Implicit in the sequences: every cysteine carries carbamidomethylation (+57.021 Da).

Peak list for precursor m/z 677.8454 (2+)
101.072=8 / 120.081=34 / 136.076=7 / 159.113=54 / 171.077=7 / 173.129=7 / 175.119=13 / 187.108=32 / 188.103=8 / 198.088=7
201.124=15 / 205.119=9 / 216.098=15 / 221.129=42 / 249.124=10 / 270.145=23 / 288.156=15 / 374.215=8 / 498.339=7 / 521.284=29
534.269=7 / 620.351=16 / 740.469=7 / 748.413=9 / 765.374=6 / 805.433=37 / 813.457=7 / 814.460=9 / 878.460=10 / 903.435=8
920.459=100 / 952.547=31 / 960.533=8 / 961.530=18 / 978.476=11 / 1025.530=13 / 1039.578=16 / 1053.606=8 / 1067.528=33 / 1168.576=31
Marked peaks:
  101.072 imm Q
  120.081 imm F
  159.113 a2
  173.129 int. VT-CO
  175.119 y1
  187.108 b2
  201.124 int. VT
  221.129 int. TF-CO
  249.124 int. TF
  270.145 b3-H2O
  288.156 b3
  374.215 y3
  521.284 y4
  534.269 y9++
  620.351 y5
  748.413 y6
  805.433 y7
  903.435 y8-NH3
  920.459 y8
  1067.528 y9
  1168.576 y10
ID: SVTFN[+0.9840]GQVFQAR
Probability correct: 0.99
Other candidates: none found
Modified residues: deamidation on N5
Theoretical neutral mass: 1353.6677 Da
Mass error: +6.3 ppm
Cleavages seen: 9 of 11
From protein: Mucin-5B (MUC5B, Q9HC84)
Species: Homo sapiens
Neutral mass: 1353.676 Da

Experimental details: In terms of species, the sample is from Homo sapiens. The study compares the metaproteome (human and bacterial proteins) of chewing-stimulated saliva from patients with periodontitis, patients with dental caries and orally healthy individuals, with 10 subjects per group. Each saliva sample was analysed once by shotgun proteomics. Sample details: material: stimulated saliva; extract: LysC and trypsin digest; method: nano-LC C18 reversed phase, Q Exactive HF, top12 DDA HCD. MS/MS fragmentation: HCD.